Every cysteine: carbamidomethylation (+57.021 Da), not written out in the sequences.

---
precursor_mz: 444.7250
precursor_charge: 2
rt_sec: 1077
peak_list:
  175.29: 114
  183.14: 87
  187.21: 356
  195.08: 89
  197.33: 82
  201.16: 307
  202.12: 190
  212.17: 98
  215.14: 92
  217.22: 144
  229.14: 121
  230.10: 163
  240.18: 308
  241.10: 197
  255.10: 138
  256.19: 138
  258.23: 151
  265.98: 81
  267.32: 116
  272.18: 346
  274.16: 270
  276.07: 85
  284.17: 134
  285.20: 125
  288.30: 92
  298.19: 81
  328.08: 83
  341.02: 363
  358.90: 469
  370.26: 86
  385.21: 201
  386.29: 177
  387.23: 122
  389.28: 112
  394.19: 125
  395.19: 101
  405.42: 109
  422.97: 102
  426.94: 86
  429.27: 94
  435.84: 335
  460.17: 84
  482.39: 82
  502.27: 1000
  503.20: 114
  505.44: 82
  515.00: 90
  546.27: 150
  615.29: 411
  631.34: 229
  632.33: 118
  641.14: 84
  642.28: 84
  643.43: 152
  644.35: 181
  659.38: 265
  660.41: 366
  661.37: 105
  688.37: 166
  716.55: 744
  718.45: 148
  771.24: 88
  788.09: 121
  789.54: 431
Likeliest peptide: EQEDIVR
Posterior probability: 0.90
Modified residues: none
Formula: C36H61N11O15
Theoretical neutral mass: 887.4349 Da
Matched intensity: 27%
Cleavages seen: 3 of 6
Precursor neutral mass: 887.435 Da
Order not shown by the fragments: E1-Q2, D4-I5, V6-R7
Fragment assignments:
502.27: y4
615.29: b5
435.84: parent-H2O++
240.18: b2-H2O
274.16: y2
631.34: y5
230.10: a2
258.23: b2
632.33: y5 iso1
503.20: y4 iso1
370.26: y3-NH3 or b3-NH3

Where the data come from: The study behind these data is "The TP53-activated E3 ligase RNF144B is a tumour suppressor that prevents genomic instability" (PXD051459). This one is from Mus musculus. Conditions of this sample: material: oncogene-expressing (E1A, HRas G12V) mouse embryonic fibroblasts; genotype: Rnf144b knockdown (shRNA); medium: DMEM with 10% FBS. Digested with trypsin. Spectra from Orbitrap Eclipse, fragmentation method HCD. Fragment tolerance: 0.5 m/z.